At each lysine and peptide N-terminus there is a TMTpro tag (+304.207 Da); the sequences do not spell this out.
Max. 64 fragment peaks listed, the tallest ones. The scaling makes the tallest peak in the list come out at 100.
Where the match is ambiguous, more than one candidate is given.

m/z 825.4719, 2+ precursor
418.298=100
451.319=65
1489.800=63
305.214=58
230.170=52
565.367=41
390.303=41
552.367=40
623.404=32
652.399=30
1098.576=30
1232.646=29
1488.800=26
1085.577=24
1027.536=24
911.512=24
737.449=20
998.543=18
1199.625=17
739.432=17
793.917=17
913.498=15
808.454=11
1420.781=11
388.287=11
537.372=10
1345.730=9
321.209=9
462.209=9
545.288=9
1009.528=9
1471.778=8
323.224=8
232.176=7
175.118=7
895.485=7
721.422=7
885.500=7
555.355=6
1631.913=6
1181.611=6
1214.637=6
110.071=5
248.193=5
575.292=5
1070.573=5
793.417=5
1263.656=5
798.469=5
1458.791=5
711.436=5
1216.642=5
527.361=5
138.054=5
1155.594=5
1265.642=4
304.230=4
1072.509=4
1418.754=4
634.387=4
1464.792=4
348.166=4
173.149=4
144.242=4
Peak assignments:
305.214: whole tag
390.303: a1
418.298: b1
451.319: y1
537.372: a2
552.367: y2
565.367: b2
623.404: y3
634.387: b3-H2O
652.399: b3
711.436: a4
721.422: b4-H2O
737.449: y4
739.432: b4
808.454: b5-H2O
885.500: a6
895.485: b6-H2O
911.512: y6
913.498: b6
998.543: y7
1009.528: b7-H2O
1027.536: b7
1085.577: y8
1098.576: b8
1181.611: b9-H2O
1199.625: b9
1214.637: y9-H2O
1232.646: y9
Possible peptides:
  LFSSSSNATK - near certain, 99%
Modified residues: only the fixed ones
Calculated monoisotopic mass: 1648.9281 Da
Mass error: +0.7 ppm
Intensity explained: 66%
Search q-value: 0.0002
Protein: C-Jun-amino-terminal kinase-interacting protein 4 (Spag9, Q58A65)
Location: 559-568
Observed mass: 1648.929 Da

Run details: The biological source of the sample is Mus musculus. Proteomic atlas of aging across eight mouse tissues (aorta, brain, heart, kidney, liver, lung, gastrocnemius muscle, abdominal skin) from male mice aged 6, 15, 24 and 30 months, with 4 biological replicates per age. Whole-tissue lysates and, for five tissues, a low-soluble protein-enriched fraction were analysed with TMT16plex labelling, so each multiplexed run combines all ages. Conditions of this sample: strain: C57BL/6J; genotype: wild type; mixed in run: ages 6, 15, 24 and 30 months. The peptides come from proteins digested with trypsin. Note that the instrument was Orbitrap Fusion Lumos.